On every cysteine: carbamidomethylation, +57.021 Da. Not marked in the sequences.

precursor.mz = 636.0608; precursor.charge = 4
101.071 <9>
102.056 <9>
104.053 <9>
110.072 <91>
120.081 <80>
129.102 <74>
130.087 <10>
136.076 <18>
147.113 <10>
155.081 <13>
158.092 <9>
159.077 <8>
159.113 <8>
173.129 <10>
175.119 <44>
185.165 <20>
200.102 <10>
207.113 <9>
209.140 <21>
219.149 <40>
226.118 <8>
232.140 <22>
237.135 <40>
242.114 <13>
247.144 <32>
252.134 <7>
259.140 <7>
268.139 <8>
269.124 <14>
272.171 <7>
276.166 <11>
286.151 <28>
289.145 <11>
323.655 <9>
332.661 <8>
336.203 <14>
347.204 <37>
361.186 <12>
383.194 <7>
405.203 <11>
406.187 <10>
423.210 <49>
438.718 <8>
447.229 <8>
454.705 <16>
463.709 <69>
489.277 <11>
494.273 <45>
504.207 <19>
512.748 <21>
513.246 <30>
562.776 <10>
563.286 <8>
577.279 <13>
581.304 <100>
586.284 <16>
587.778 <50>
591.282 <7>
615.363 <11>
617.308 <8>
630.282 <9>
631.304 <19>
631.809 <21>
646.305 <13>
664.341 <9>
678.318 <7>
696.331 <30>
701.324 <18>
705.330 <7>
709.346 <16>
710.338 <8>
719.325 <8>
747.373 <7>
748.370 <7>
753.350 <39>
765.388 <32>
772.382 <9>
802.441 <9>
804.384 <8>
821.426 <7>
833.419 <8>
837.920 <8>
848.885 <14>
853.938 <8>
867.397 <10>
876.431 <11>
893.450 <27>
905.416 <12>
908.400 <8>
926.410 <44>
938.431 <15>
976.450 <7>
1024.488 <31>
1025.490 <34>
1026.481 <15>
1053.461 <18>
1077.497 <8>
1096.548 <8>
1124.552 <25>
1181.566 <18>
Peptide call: ERHPGSFDVVHVKDANGN[Deamidated]SFATR
Certainty: confident, 99%
Modifications: deamidation on N18 | Formula: C109H165N35O36 | Theoretical neutral mass: 2540.2156 Da | Share of listed intensity explained: 63% | Bond coverage: 19 of 22 | Stretches of unproven order: E1-R2, P4-G5, F7-D8
Assignments: a1 (102.056), H immonium (110.072), F immonium (120.081), internal-PG (155.081), y1-NH3 (158.092), y1 (175.119), internal-VH-CO (209.140), internal-VH (237.135), internal-PGS (242.114), y2-NH3 (259.140), b2-H2O (268.139), b2-NH3 (269.124), y2 (276.166), b2 (286.151), b5^2+ (289.145), b6-H2O^2+ (323.655), b6^2+ (332.661), internal-VVH (336.203), y3 (347.204), b3-H2O (405.203), b3-NH3 (406.187), b3 (423.210), b8-H2O^2+ (454.705), b8^2+ (463.709), y4 (494.273), internal-PGSFD (504.207), b9^2+ (513.246), b10^2+ (562.776), b5 (577.279), y5 (581.304), y11^2+ (591.282), b11^2+ (631.304), p-NH3^4+ (631.809), b6-H2O (646.305), y6-H2O (678.318), y6 (696.331), y13^2+ (709.346), y7 (753.350), b15^2+ (837.920), y8 (867.397), b8-H2O (908.400), b8 (926.410), y9 (938.431), b19^2+ (1024.488), b9 (1025.490), y10 (1053.461), a10 (1096.548), b10 (1124.552), y11 (1181.566)

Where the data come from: Species of origin: Homo sapiens. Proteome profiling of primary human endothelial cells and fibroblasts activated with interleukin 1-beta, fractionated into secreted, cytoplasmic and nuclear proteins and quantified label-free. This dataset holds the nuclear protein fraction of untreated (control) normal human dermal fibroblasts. The peptides result from digestion with trypsin. Fragment ions were generated by HCD.